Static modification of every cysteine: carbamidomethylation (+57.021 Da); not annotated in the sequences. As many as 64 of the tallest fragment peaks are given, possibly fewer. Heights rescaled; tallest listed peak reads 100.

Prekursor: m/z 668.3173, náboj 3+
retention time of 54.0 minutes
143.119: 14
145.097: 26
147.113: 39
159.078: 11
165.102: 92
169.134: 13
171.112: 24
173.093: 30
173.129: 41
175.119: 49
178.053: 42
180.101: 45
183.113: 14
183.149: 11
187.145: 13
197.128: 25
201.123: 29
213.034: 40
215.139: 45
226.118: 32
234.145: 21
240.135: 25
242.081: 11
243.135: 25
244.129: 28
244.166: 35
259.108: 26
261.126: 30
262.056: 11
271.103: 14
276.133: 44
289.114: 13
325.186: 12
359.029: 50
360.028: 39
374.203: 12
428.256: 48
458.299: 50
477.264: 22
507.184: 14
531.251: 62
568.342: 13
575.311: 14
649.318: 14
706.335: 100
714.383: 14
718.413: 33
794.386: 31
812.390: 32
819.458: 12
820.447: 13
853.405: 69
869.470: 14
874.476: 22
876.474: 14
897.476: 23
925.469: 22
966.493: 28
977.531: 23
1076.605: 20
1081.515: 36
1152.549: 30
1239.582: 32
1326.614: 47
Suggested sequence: FQGSSGISSADLFGGDDKSK
Probability correct: 99%
PTMs: none | Calculated monoisotopic mass: 2001.9280 Da | Error: +1.1 ppm | Bonds covered: 12 of 19 | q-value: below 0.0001 | Protein's organism: Dreissena polymorpha | Measured neutral mass: 2001.930 Da
Fragment ions:
y7: 706.34
y8: 853.41
y13: 1326.61
b2: 276.13
y1: 147.11
y10: 1081.52
y12: 1239.58
y11: 1152.55
y9: 966.49
b2-NH3: 259.11
y4: 477.26
y2: 234.15
y6: 649.32
int. GSSG: 289.11

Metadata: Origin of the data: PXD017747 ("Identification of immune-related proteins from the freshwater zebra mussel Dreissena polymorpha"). Organism: Dreissena polymorpha. Digestion enzyme: trypsin. Measurements were performed with Q Exactive HF as the instrument.